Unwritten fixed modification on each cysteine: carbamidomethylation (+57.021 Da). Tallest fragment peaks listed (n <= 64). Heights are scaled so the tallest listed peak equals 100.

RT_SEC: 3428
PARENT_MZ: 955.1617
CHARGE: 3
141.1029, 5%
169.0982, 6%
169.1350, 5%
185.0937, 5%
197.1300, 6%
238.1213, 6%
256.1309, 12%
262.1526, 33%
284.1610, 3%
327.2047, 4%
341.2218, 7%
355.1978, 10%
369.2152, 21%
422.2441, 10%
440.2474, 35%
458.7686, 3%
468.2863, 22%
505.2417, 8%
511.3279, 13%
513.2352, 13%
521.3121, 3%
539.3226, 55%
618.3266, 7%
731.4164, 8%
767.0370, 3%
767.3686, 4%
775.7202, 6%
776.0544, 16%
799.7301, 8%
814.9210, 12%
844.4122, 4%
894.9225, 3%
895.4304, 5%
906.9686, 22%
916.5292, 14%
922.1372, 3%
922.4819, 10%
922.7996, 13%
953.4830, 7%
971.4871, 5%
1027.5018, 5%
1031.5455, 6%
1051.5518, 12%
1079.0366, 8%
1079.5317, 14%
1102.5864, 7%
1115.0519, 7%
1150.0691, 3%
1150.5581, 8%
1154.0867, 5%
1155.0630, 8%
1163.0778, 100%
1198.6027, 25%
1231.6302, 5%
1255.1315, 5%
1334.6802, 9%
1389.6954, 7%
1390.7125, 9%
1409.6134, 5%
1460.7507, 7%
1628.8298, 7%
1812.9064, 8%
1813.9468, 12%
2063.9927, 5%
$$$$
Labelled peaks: 141.1029 [int AP-CO], 169.0982 [int AP], 169.1350 [a2], 185.0937 [int PS], 197.1300 [b2], 238.1213 [int PSA-H2O], 256.1309 [int PSA], 262.1526 [y2], 284.1610 [b3], 327.2047 [a4], 355.1978 [b4], 369.2152 [int PSAL], 458.7686 [y8²⁺], 468.2863 [b5], 505.2417 [y4], 511.3279 [a6], 513.2352 [int PASQE], 521.3121 [b6-H2O], 539.3226 [b6], 618.3266 [y5], 731.4164 [y6], 814.9210 [y16²⁺], 906.9686 [y18²⁺], 916.5292 [y8], 922.1372 [y28³⁺], 971.4871 [y19²⁺], 1031.5455 [y9], 1051.5518 [b11], 1079.0366 [y21²⁺], 1079.5317 [y21²⁺ isotope], 1102.5864 [y10], 1115.0519 [b24-NH3²⁺], 1154.0867 [y23-H2O²⁺], 1163.0778 [y23²⁺], 1198.6027 [y24²⁺], 1231.6302 [y11], 1255.1315 [y25²⁺], 1389.6954 [y13], 1460.7507 [y14], 1628.8298 [y16], 1812.9064 [y18]
Top candidate: VPSALAPASQEPSPAASAEADGKLIQDSR
Estimated probability: 0.99
PTMs: none
Formula: C121H199N35O45
Monoisotopic mass: 2862.4359 Da
Precursor error: +9.5 ppm
Share of listed intensity explained: 73%
Bond coverage: 20 of 28
Protein's organism: Homo sapiens
Measured neutral mass: 2862.463 Da

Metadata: The sample originates from Homo sapiens. Recorded for this sample: extract: whole proteome; method: triplex SILAC (light/medium/heavy), basic reversed-phase fractionation, Q Exactive; silac mix: light DMSO, medium lenalidomide 1 uM, heavy lenalidomide 10 uM; fraction: 20. The protease here was trypsin. Fragmentation technique: HCD.